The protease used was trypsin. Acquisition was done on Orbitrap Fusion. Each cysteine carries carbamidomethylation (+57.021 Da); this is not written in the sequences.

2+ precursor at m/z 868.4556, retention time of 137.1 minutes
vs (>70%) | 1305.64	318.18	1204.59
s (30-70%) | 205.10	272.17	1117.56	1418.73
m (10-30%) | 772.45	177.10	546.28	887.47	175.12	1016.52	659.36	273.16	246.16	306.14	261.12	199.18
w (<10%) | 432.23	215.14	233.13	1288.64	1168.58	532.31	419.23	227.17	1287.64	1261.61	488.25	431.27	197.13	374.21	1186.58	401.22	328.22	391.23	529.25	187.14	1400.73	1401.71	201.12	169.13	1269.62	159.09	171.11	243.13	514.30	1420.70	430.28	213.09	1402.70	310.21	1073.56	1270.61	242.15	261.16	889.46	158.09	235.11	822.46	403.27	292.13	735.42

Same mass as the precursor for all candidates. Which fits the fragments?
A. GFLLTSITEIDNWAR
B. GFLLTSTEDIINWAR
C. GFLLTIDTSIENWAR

B: GFLLTSTEDIINWAR. A count of matched b and y ions gives 12 for A, 16 for B and 11 for C.

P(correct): 0.99
Ions assigned: 158.09: y1-17 | 159.09: immonium W | 175.12: y1 | 177.10: a2 | 187.14: int(LT-28) | 197.13: int(LT-18) | 199.18: int(LL-28) | 205.10: b2 | 215.14: int(LT) | 227.17: int(LL) | 246.16: y2 | 310.21: int(LLT-18) | 318.18: b3 | 328.22: int(LLT) | 403.27: a4 | 431.27: b4 | 432.23: y3 | 514.30: b5-18 | 529.25: y4-17 | 532.31: b5 | 546.28: y4 | 659.36: y5 | 772.45: y6 | 887.47: y7 | 1016.52: y8 | 1117.56: y9 | 1186.58: y10-18 | 1204.59: y10 | 1287.64: b12-17 | 1288.64: b12-17 13C | 1305.64: y11 | 1400.73: y12-18 | 1401.71: y12-17 | 1418.73: y12